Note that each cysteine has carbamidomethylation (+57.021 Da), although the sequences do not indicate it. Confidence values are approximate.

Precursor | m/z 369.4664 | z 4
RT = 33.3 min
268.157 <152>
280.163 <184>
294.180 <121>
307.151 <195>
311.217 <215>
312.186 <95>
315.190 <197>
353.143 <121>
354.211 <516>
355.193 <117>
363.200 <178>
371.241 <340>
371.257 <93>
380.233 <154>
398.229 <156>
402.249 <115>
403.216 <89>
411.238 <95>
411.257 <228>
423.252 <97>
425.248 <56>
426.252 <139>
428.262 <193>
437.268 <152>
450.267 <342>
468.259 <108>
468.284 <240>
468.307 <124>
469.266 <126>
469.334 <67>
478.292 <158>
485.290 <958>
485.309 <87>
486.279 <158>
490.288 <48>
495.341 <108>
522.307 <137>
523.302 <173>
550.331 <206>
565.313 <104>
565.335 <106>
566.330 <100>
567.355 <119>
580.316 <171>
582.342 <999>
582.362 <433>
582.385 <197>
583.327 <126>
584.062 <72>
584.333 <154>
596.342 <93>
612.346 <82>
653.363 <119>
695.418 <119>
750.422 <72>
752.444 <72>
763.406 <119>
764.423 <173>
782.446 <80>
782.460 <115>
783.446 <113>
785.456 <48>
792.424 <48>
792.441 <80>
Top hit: TPIVGQPSIPGGPVR - 0.99
Monoisotopic mass: 1473.8304 Da
Bonds covered: 10 of 14
Protein match: Alpha-2-HS-glycoprotein (AHSG, P12763)
Species: Bos taurus
Order not fixed by the main ion series: T1-I3, P13-R15
Peak annotations: 294.180 (b3-H2O) | 312.186 (b3) | 354.211 (y3-NH3) | 371.241 (y3) | 411.238 (y4-NH3) | 411.257 (b4) | 428.262 (y4) | 450.267 (b5-H2O) | 468.259 (y5-NH3) | 468.284 (b5) | 485.290 (y5) | 565.313 (y6-NH3) | 582.342 (y6) | 596.342 (b6) | 695.418 (y7) | 763.406 (b8-NH3) | 782.446 (y8)

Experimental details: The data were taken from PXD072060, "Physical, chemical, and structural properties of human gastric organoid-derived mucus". Species listed for the study: Homo sapiens and Sus scrofa domesticus. Experimental condition: material: bioengineered gastric mucus (organoid air-liquid interface monolayer); strain: gastric organoid. Digest: trypsin. Instrument used: Bruker Daltonics timsTOF series.